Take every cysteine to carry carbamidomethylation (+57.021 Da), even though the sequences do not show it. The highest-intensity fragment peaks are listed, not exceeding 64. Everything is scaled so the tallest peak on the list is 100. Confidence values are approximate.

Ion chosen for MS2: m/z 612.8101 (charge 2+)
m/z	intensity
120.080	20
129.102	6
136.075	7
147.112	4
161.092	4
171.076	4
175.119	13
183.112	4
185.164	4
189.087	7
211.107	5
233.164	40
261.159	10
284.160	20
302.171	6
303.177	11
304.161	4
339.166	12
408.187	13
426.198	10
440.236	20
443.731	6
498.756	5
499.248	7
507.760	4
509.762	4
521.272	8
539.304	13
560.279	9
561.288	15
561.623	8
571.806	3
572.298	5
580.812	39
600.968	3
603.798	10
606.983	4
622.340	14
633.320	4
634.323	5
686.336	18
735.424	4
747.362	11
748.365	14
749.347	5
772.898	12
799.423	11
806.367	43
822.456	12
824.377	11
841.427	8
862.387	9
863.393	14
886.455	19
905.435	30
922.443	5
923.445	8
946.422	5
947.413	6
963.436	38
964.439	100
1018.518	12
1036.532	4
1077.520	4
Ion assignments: 175.119 y1, 183.112 a2, 211.107 b2, 303.177 y2, 339.166 b3, 408.187 b4-H2O, 426.198 b4, 440.236 y3, 443.731 y7^2, 498.756 y8-H2O^2, 499.248 y8-NH3^2, 507.760 y8^2, 521.272 b5-H2O, 539.304 y4, 580.812 prec-CH4SO^2, 622.340 y5-CH4SO, 686.336 y5, 735.424 y6-CH4SO, 799.423 y6, 822.456 y7-CH4SO, 886.455 y7, 922.443 b8
Best hit: [Gln->pyro-Glu]-QVQSLM[Oxidation]VHQR
Reliability: 0.99
Lower-ranked matches: none
PTMs: cyclisation to pyroglutamate on the N-terminus and oxidation on M6
Calculated mass: 1223.6081 Da
Intensity explained: 32%
Bonds covered: 8 of 9
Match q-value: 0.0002
Protein match: SWI/SNF-related matrix-associated actin-dependent regulator of chromatin subfamily E member 1 (SMARCE1, Q969G3)
Residues: 230-239
Neutral mass: 1223.606 Da
Further peaks fit a co-eluting peptide: FITDNTVEER (2+, m/z 612.30): 261.159 b2, 304.161 y2, 633.320 y5, 747.362 y6, 862.387 y7, 963.436 y8

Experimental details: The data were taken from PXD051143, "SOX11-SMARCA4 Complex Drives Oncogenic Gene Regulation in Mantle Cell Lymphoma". Taxon: Homo sapiens. Conditions of this sample: strain: JVM2; material: nuclear protein extract; genotype: BioID2-SOX11 fusion; treatment: doxycycline 0.1 ug/mL and biotin 50 uM; time: 24 h; extract: streptavidin pull-down of biotinylated proteins. enzyme=trypsin. The instrument was Orbitrap Fusion Lumos, and the fragmentation method was HCD.